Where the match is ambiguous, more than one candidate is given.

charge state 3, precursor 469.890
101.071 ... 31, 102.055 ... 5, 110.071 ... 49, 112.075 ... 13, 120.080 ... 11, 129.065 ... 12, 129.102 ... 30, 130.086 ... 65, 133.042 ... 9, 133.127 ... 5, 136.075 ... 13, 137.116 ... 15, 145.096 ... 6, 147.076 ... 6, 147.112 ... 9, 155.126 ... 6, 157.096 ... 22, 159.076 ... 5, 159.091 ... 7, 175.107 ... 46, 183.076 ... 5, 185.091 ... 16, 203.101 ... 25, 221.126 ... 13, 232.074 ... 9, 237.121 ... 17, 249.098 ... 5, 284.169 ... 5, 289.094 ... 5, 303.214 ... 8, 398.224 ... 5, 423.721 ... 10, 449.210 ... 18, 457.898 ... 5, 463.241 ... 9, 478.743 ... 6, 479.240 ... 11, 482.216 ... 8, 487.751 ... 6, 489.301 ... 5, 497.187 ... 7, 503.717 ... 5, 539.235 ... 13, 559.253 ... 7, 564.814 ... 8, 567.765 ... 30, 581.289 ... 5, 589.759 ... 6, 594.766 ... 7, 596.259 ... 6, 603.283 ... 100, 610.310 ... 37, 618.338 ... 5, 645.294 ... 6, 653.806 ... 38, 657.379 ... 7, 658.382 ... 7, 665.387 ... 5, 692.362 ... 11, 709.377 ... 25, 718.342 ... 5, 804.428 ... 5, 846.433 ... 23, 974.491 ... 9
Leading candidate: TTAC[+57.0215]QHVFC[+57.0215]RK (99%)
Explained intensity: 68%; Measured neutral mass: 1406.648 Da; Order not fixed by the main ion series: none
Fragment assignments: 603.283 [y9(2+)] | 130.086 [y1-17] | 110.071 [immonium H] | 175.107 [a2] | 653.806 [y10(2+)] | 610.310 [y4] | 101.071 [immonium Q] | 129.102 [y1-18] | 567.765 [y8(2+)] | 709.377 [y5] | 203.101 [b2] | 846.433 [y6] | 185.091 [b2-18] | 479.240 [y7-17(2+)] | 120.080 [immonium F] | 423.721 [y6(2+)] | 974.491 [y7] | 133.042 [immonium C(cam)] | 147.112 [y1] | 232.074 [internal AC[+57.0215]] | 463.241 [y3] | 303.214 [y2] | 559.253 [y8-17(2+)] | 497.187 [internal AC[+57.0215]QH] | 594.766 [y9-17(2+)] | 645.294 [y10-17(2+)] | 487.751 [y7(2+)] | 289.094 [internal C[+57.0215]Q]

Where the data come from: The sample analysed here came from Homo sapiens. Triplex SILAC-labelled cells treated with DMSO or lenalidomide; lysates digested, either anti-K-ε-GG (diGly) peptide enrichment or whole proteome; basic reversed-phase fractionation; LC-MS/MS on Q Exactive. Experimental condition: extract: whole proteome; method: triplex SILAC (light/medium/heavy), basic reversed-phase fractionation, Q Exactive; silac mix: light lenalidomide 1 uM, medium lenalidomide 10 uM, heavy DMSO; fraction: 23. Protease for the digest: trypsin. Note that fragmentation was by HCD.